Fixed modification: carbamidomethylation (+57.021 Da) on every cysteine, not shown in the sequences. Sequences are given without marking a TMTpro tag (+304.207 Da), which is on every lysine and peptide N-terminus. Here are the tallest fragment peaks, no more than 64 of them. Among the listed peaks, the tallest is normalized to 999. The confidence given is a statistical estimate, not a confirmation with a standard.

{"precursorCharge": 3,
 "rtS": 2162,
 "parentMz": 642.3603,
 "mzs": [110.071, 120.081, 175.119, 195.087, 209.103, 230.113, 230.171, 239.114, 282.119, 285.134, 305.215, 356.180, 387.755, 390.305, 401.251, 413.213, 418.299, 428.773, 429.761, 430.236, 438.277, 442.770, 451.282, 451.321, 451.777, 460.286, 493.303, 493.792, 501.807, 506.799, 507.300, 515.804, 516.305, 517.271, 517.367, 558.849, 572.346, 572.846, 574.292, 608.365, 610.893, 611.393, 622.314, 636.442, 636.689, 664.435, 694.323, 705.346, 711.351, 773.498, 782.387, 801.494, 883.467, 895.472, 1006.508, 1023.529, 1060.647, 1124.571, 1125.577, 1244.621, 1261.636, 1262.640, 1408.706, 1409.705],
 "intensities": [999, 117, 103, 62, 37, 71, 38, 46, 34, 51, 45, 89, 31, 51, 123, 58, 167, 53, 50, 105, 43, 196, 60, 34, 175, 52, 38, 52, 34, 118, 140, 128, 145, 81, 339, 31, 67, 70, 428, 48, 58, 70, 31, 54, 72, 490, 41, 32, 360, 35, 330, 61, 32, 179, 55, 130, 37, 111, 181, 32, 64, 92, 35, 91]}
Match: LVFHTQLAHGSPTGR (0.99)
PTMs: only the fixed ones
Molecular formula: C80[13C]7H138N24[15N]2O23
Matched intensity: 85%
Backbone bonds with an ion: 12 of 14
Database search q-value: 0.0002
Neutral mass: 1924.059 Da
Order taken from the database: P12-G14
Ion assignments: 175.119 is y1, 430.236 is y4, 517.271 is y5, 574.292 is y6, 711.351 is y7, 356.180 is y7++, 782.387 is y8, 895.472 is y9, 1023.529 is y10, 1124.571 is y11, 1261.636 is y12, 1408.706 is y13, 418.299 is b1, 517.367 is b2, 664.435 is b3, 801.494 is b4, 401.251 is b4++, 451.777 is b5++, 515.804 is b6++, 572.346 is b7++, 413.213 is y4-NH3, 694.323 is y7-NH3, 1006.508 is y10-NH3, 1244.621 is y12-NH3, 622.314 is y12-H2O++, 442.770 is b5-H2O++, 506.799 is b6-H2O++, 390.305 is a1, 636.442 is a3, 773.498 is a4, 636.689 is precursor-NH3+++, 195.087 is internal HG, 209.103 is internal AH, 230.113 is internal TQ, 239.114 is internal HT, 282.119 is internal HGS, 285.134 is internal FH, 110.071 is imm. H, 120.081 is imm. F, 305.215 is tag ion, 507.300 is b6-H2O++ M+1, 516.305 is b6++ M+1, 572.846 is b7++ M+1, 1262.640 is y12 M+1

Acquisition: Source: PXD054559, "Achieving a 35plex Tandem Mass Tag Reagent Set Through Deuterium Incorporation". Derived from Homo sapiens. Conditions of this sample: material: cells. Proteolysis was carried out with trypsin. Fragmented by HCD.